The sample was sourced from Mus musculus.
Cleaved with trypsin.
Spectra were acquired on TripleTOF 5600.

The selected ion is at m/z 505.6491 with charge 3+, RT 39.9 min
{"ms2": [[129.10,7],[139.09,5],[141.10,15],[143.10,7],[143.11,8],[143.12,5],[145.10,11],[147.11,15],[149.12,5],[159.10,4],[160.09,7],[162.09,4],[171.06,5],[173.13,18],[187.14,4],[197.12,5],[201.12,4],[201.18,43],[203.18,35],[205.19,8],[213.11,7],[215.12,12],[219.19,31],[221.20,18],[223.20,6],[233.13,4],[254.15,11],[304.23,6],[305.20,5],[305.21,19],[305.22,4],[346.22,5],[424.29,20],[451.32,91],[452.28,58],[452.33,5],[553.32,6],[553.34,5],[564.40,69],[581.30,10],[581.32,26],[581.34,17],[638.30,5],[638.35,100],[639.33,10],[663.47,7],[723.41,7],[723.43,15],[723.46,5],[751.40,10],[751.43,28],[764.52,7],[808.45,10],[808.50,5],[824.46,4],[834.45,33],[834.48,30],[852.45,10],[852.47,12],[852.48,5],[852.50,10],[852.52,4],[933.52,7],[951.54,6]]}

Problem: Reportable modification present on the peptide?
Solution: Yes. Modification entry: an iTRAQ 8-plex tag on the N-terminus and an iTRAQ 8-plex tag on K8.

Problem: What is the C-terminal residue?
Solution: Lysine (K)

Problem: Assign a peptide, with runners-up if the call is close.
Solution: {"(itraq8)-FEGLTVLK(itraq8)": "firm, 99%"}

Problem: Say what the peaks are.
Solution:
TV-CO internal: 173.13
TV internal: 201.12
cleaved tag: 305.21
a1+: 424.29
y1+: 451.32
b1+: 452.28
y2+: 564.40
b2+: 581.32
b3+: 638.35
y3+: 663.47
b4+: 751.43
y4+: 764.52
b5+: 852.48
b6+: 951.54

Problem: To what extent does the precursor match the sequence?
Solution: The expected m/z is 505.6516, making the error -4.9 ppm.

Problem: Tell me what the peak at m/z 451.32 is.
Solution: The peak at m/z 451.32 is the ion y1+, which here means the last residue (K), charge 1+.

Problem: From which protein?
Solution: Prolyl 3-hydroxylase 3 (P3h3, Q8CG70), residues 506 to 513.